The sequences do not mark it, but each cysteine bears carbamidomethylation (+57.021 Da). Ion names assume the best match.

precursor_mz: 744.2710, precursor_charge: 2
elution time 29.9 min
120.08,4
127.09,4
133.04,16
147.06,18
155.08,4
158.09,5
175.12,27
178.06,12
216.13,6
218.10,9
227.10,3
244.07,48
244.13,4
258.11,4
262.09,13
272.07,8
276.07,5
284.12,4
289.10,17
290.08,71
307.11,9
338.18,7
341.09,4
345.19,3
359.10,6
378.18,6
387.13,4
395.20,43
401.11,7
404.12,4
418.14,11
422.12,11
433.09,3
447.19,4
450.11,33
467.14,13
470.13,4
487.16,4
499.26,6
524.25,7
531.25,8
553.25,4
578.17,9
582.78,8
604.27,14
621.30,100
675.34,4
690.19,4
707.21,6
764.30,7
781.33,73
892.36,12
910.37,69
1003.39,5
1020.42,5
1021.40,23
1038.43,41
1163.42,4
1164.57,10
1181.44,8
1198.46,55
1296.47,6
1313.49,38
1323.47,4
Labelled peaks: y1 = 175.12; y2 = 338.18; y3 = 395.20; y4 = 524.25; y5 = 621.30; y6 = 781.33; y7 = 910.37; y8 = 1038.43; y9 = 1198.46; y10 = 1313.49; b2 = 290.08; b3 = 450.11; b4 = 578.17; b5 = 707.21; y1-NH3 = 158.09; y3-NH3 = 378.18; y5-NH3 = 604.27; y6-NH3 = 764.30; y7-H2O = 892.36; y8-H2O = 1020.42; y8-NH3 = 1021.40; y9-NH3 = 1181.44; y10-NH3 = 1296.47; b2-H2O = 272.07; b5-NH3 = 690.19; a1 = 147.06; a2 = 262.09; a3 = 422.12; internal-PE = 227.10; internal-QE = 258.11; internal-DC = 276.07; internal-PEG = 284.12; internal-CQ = 289.10; internal-ECP = 387.13; internal-DCQ = 404.12; internal-CQE = 418.14; internal-PEGY = 447.19; imm(C(cam)) = 133.04
Putative peptide: [Carbamyl]-MDCQECPEGYR
Posterior probability: 99%
Modifications: carbamylation on the N-terminus | Explained intensity: 80% | Protein match: Filamin-A (FLNA, P21333) | Position in protein: 2474-2484 | Observed mass: 1486.527 Da

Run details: Sample species: Homo sapiens. Recorded for this sample: clinical group: histologically normal; time: adult; material: urinary bladder; extract: SDS-PAGE gel protein fractionation; method: gel fractionation, LTQ Orbitrap Elite; fraction: 11. Digestion protease: trypsin. Fragmentation: HCD.